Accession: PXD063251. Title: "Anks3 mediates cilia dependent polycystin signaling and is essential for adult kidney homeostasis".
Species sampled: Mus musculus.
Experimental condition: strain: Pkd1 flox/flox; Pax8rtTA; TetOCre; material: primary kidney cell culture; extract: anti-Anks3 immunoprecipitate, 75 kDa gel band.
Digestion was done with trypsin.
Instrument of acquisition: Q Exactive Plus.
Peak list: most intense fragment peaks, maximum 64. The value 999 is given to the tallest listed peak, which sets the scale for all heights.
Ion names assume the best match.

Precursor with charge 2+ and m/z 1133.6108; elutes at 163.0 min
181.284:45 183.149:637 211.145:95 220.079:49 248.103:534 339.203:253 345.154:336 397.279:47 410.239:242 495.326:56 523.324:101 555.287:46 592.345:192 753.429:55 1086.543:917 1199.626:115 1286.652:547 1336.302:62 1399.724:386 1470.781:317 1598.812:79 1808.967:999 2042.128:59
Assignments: y10 at 1086.543, y11 +L at 1199.626, y12 +S at 1286.652, y13 +L at 1399.724, y14 +A at 1470.781, y15 +Q at 1598.812, y17 +PL at 1808.967, b2 +GW(kyn) at 248.103, b3 +P at 345.154, b5 +IP at 555.287, int(PI-CO) at 183.149, int(PI) at 211.145, int(PLQ) at 339.203, int(PLQA) at 410.239, int(PLQAL) at 523.324
Candidate: GW(kyn)PIPLQALSLPELSGALEDR
Confidence: 0.85
Could also be: none of these 0.15
Calculated mass: 2265.2005 Da
Precursor error: +2.9 ppm
Explained intensity: 91%
Protein match: Ankyrin repeat and SAM domain-containing protein 3 (Anks3, Q9CZK6)
Measured neutral mass: 2265.207 Da
Order taken from the database: G1-W2, P12-R21